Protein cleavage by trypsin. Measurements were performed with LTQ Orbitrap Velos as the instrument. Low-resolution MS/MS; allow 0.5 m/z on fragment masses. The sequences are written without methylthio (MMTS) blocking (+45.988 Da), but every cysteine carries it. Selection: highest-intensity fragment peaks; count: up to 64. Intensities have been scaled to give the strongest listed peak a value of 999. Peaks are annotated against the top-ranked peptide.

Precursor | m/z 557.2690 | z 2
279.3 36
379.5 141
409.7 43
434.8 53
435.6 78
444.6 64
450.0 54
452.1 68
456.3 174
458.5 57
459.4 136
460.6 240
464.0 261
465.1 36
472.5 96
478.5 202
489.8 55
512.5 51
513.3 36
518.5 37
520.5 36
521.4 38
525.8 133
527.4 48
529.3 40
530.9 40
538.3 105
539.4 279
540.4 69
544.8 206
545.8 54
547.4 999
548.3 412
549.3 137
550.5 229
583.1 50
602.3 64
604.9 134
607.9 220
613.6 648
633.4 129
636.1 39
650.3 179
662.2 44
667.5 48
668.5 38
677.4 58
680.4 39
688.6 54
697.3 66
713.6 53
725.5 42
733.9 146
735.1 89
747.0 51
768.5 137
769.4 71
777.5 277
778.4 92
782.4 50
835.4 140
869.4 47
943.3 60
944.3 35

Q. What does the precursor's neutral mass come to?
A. Applying (m/z − 1.00728) × 2 yields 1112.523 Da.

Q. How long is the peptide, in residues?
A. 10 residues.

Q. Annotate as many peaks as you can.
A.
m/z 478.5: y(4)
m/z 650.3: y(6) +TA
m/z 835.4: y(8) +GQ
m/z 464.0: b(4)
m/z 636.1: b(6) +TA
m/z 633.4: y(6)-NH3
m/z 547.4: b(5)-H2O
m/z 465.1: b(4) iso1

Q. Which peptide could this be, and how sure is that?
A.
- YDGQTAVFGR 0.99

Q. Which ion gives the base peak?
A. Peak at m/z 547.4, assigned b(5)-H2O: the first 5 residues (YDGQT), charge 1+ after loss of water.

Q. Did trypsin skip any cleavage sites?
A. Missed sites: 0.

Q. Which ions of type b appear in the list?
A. b4 and b6.

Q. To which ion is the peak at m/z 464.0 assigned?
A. Peak at m/z 464.0, assigned b(4): the first 4 residues (YDGQ), charge 1+.